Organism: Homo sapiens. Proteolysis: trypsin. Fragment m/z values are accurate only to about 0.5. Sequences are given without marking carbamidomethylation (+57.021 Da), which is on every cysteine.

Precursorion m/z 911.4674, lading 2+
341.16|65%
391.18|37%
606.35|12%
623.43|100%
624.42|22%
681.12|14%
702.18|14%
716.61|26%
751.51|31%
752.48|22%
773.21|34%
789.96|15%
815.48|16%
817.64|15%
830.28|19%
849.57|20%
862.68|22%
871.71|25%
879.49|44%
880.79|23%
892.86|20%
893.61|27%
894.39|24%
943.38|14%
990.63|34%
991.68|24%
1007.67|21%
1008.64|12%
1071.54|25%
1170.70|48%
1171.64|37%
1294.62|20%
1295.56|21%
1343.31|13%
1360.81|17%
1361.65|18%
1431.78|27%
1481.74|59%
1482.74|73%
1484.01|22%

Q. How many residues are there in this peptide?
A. It has 15 residues.

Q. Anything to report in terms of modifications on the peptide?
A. Reportable modification: yes; oxidation to kynurenine on W5.

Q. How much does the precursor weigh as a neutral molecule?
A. It comes to 1820.920 Da, via (m/z − 1.00728) × 2.

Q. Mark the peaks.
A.
- 341.16: y_3
- 391.18: b_3
- 606.35: y_6-NH3
- 623.43: y_6
- 624.42: y_6 isotope
- 681.12: y_11(2+)
- 716.61: y_12(2+)
- 751.51: y_7
- 773.21: y_13(2+)
- 789.96: b_13(2+)
- 815.48: b_6
- 879.49: y_8
- 943.38: b_7
- 990.63: y_9-NH3
- 991.68: y_9-NH3 isotope
- 1007.67: y_9
- 1008.64: y_9 isotope
- 1071.54: b_8
- 1170.70: y_10
- 1171.64: y_10 isotope
- 1360.81: y_11
- 1361.65: y_11 isotope
- 1431.78: y_12
- 1481.74: b_12

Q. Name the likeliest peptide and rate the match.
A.
#1 NYLAW[Trp->Kynurenin]YQQKPGQPPK, probability 90%

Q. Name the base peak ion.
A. What appears at m/z 623.43 is y_6, namely the last 6 residues (PGQPPK), charge 1+.

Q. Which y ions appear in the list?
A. y3, y6, y7, y8, y9, y10, y11, y12 and y13.

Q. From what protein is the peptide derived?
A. Immunoglobulin kappa variable 4-1 (IGKV4-1, P06312), residues 57 to 71.